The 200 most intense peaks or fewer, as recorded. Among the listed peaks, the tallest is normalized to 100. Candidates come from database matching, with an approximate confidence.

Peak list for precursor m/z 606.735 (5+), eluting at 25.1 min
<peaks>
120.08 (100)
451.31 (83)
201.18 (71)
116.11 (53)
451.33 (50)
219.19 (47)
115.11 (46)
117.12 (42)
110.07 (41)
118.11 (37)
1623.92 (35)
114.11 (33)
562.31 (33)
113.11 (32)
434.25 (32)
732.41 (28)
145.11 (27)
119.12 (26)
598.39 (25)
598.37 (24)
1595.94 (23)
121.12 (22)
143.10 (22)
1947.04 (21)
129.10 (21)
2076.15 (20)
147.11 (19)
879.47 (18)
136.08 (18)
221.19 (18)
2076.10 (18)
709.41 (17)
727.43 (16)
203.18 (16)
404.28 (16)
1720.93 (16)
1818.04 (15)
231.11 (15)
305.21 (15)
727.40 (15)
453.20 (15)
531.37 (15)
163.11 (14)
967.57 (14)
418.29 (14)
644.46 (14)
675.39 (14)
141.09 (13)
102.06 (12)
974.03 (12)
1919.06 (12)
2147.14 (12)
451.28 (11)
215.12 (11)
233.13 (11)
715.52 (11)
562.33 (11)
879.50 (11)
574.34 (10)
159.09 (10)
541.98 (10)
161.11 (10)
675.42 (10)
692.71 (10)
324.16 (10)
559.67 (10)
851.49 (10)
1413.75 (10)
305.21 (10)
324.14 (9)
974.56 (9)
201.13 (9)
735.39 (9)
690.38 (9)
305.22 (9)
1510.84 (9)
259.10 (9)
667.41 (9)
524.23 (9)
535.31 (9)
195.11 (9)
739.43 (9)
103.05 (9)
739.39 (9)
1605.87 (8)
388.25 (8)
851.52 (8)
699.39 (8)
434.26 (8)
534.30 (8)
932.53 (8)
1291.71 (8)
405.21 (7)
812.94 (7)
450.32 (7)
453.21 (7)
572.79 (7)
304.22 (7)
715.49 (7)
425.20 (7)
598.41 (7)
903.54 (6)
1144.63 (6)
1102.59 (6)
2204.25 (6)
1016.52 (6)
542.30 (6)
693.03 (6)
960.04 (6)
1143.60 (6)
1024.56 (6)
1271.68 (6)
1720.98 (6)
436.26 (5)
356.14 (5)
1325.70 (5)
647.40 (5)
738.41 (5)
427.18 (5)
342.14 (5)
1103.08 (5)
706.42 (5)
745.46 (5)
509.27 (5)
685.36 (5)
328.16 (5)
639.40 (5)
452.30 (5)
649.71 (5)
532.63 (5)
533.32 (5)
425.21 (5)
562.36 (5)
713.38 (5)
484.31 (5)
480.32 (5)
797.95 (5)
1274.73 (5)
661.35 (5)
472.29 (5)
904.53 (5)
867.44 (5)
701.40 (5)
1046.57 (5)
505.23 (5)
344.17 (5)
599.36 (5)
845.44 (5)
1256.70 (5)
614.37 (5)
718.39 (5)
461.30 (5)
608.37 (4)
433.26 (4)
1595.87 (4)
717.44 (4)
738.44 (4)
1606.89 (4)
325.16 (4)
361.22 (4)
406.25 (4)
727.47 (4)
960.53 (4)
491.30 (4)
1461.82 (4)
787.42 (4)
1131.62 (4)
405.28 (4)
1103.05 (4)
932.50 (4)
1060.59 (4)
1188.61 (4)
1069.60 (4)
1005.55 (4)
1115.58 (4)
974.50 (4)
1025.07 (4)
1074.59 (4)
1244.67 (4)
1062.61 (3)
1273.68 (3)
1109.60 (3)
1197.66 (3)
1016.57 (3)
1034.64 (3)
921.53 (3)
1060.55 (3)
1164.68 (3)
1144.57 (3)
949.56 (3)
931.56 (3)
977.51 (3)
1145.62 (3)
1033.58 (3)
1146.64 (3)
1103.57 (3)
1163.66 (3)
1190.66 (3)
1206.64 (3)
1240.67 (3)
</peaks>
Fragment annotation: 451.31 = y1, 598.39 = y2, 727.43 = y3, 542.30 = y7 2+, 434.25 = b1, 562.31 = b2, 675.39 = b3, 732.41 = b4, 879.50 = b5, 1144.63 = b7, 572.79 = b7 2+, 1510.84 = b10, 1623.92 = b11, 541.98 = b11 3+, 1720.98 = b12, 574.34 = b12 3+, 1818.04 = b13, 1947.04 = b14, 974.03 = b14 2+, 2076.10 = b15, 692.71 = b15 3+, 2147.14 = b16, 1102.59 = b17 2+, 735.39 = b17 3+, 709.41 = y3-H2O, 433.26 = y5-H2O 2+, 1240.67 = b8-NH3, 1143.60 = b18-NH3 2+, 647.40 = a3, 851.49 = a5, 356.14 = PEE internal, 427.18 = PEEA internal, 453.20 = PPEE internal, 524.23 = PPEEA internal, 110.07 = Imm-H, 305.21 = tag ion, 113.11 = reporter ion, 114.11 = reporter ion, 115.11 = reporter ion, 116.11 = reporter ion, 117.12 = reporter ion, 118.11 = reporter ion, 119.12 = reporter ion, 1103.08 = b17 2+ isotope, 1145.62 = b7 isotope
Ranking:
- [iTRAQ8plex]-EQLGFHQLRPLPPEEAGVEFK[iTRAQ8plex] | 0.99
Mods: an iTRAQ 8-plex tag on the N-terminus and an iTRAQ 8-plex tag on K21
Calculated mass: 3028.6596 Da
Bond coverage: 17 of 20
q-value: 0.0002
Observed mass: 3028.639 Da
Stretches of unproven order: H6-Q7, L8-P10

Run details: Sample source (organism): Arachis hypogaea. Sample details: run type: fraction series; material: shell; extract: high-pH reversed-phase peptide fraction; itraq channels: mixed treatment conditions. Peptides were generated by digestion with trypsin. Acquisition instrument: TripleTOF 5600.